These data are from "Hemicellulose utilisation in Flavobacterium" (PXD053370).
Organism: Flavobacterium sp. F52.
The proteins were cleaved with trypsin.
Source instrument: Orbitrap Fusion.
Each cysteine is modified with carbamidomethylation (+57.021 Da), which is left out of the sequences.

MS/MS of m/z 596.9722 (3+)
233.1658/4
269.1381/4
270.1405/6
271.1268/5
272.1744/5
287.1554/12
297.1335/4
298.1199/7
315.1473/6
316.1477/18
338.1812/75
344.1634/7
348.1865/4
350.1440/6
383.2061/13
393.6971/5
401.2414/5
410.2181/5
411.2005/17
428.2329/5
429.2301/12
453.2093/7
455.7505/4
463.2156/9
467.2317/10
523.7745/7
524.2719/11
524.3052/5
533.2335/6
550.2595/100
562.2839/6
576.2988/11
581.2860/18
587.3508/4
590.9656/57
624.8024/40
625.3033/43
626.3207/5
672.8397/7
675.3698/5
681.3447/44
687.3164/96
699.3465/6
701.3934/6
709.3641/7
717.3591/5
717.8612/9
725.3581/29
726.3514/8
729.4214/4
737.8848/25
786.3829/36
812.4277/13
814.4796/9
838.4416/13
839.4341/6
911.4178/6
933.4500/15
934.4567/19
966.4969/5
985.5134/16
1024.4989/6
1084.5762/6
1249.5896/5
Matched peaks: b2-H2O+ at 297.1335, b2-NH3+ at 298.1199, b2+ at 315.1473, int(LSD) at 316.1477, y2+ at 338.1812, y5++ at 344.1634, int(HPD) at 350.1440, y6++ at 393.6971, b3-H2O+ at 410.2181, b3-NH3+ at 411.2005, b3+ at 428.2329, int(LLSD) at 429.2301, y3+ at 453.2093, int(SDLF) at 463.2156, y7++ at 467.2317, y8++ at 523.7745, y4-NH3+ at 533.2335, y4+ at 550.2595, y9++ at 581.2860, parent-H2O+++ at 590.9656, y10++ at 624.8024, y10++ 13C at 625.3033, y11++ at 681.3447, y5+ at 687.3164, b12-H2O++ at 717.3591, b12-NH3++ at 717.8612, b6-H2O+ at 725.3581, b6-NH3+ at 726.3514, y12++ at 737.8848, y6+ at 786.3829, b7-H2O+ at 838.4416, b7-NH3+ at 839.4341, y7+ at 933.4500, b8-H2O+ at 985.5134, b9-H2O+ at 1084.5762
Putative peptide: QWLLSDLFVHPDYR
Match confidence: almost certain, 99%
Molecular formula: C85H121N21O22
Theoretical neutral mass: 1787.8995 Da
Matched intensity: 79%
Observed mass: 1787.895 Da